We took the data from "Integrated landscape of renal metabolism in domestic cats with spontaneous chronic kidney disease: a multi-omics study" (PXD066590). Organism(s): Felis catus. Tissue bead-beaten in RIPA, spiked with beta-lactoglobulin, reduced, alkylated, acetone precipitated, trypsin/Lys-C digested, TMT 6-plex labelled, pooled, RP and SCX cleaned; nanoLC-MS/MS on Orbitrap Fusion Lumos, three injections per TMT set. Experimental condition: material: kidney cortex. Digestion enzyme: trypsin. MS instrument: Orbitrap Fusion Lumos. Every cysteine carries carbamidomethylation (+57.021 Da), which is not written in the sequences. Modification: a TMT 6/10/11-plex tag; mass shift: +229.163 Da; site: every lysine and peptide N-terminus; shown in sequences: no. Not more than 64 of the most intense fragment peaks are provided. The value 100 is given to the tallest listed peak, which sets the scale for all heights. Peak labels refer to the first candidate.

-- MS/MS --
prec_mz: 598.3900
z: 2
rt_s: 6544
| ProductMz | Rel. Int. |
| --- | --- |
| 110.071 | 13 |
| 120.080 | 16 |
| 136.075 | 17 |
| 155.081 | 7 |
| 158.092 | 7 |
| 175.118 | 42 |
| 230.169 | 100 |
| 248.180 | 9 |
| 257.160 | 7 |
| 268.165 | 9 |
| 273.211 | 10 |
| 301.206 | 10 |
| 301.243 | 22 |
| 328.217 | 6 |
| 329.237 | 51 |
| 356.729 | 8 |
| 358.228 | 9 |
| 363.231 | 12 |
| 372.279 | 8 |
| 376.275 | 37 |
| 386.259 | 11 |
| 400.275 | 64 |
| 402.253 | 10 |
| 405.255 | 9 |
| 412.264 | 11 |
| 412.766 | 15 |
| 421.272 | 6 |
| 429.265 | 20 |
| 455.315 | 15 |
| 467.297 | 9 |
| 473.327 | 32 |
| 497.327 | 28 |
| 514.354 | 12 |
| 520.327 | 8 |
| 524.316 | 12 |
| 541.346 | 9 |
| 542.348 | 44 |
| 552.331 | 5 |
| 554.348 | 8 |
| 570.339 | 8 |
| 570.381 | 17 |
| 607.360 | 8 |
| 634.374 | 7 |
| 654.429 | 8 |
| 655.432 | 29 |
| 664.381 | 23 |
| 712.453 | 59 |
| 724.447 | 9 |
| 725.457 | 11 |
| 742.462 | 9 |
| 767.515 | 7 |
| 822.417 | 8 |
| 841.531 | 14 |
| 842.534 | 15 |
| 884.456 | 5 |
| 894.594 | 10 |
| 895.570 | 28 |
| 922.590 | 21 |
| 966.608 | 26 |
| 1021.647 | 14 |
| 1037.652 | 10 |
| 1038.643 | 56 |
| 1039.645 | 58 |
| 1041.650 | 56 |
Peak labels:
- y1+, 175.118
- y5+, 541.346
- y6+, 654.429
- y7+, 767.515
- y9+, 895.570
- b1+, 301.206
- b2+, 358.228
- b3+, 429.265
- b4+, 542.348
- b5+, 655.432
- b6+, 712.453
- b8+, 922.590
- y1-NH3+, 158.092
- y2-NH3+, 257.160
- y4-NH3+, 467.297
- y5-NH3+, 524.316
- a1+, 273.211
- a4+, 514.354
- a8+, 894.594
- internal LGP, 268.165
- cleaved tag, 230.169
Possible peptides:
* AGAILGPLVR, probability 99%
Mass error: +0.3 ppm | Intensity explained: 37% | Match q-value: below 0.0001 | Source protein: Major facilitator superfamily (MFS) profile domain-containing protein (SLC22A12, A0ABI7ZDX3) | Location: 478-487 | Measured neutral mass: 1194.765 Da | Stretches of unproven order: P7-L8